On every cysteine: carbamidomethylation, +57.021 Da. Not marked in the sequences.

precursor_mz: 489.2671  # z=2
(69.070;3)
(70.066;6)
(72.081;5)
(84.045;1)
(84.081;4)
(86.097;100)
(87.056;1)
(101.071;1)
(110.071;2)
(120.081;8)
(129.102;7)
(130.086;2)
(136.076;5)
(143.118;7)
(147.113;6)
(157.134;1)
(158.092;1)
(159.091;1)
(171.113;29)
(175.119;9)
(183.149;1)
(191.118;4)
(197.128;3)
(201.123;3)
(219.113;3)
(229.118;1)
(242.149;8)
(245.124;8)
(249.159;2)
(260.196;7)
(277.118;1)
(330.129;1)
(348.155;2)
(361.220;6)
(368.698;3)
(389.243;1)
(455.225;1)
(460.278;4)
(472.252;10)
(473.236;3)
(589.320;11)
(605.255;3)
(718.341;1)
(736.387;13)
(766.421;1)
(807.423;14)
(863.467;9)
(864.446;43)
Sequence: IGAFEAELK [very strong]
Chemical formula: C45H72N10O14
Mass error: -3.4 ppm
Bonds covered: 8 of 8
Fragment annotation:
  84.045 imm(E-H2O)
  84.081 imm(K-NH3)
  86.097 imm(L/I)
  120.081 imm(F)
  129.102 y1-H2O
  130.086 y1-NH3
  143.118 a2
  147.113 y1
  171.113 b2
  191.118 AF-CO internal
  219.113 AF internal
  242.149 b3
  260.196 y2
  277.118 FE internal
  330.129 EAE internal
  348.155 AFE internal
  368.698 y6^2+
  389.243 y3
  460.278 y4
  589.320 y5
  718.341 b7
  736.387 y6
  807.423 y7
  864.446 y8

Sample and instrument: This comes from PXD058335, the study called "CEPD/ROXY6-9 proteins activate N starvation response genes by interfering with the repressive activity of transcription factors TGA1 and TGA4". Taxonomy: Arabidopsis thaliana. The sample: strain: Col-0; material: root; treatment: biotin 150 µM, 1 h; extract: streptavidin pull-down of biotinylated proteins. Cleavage enzyme: trypsin. Source instrument: Q Exactive HF. Charge deconvolution was applied to those fragments whose charge was readable.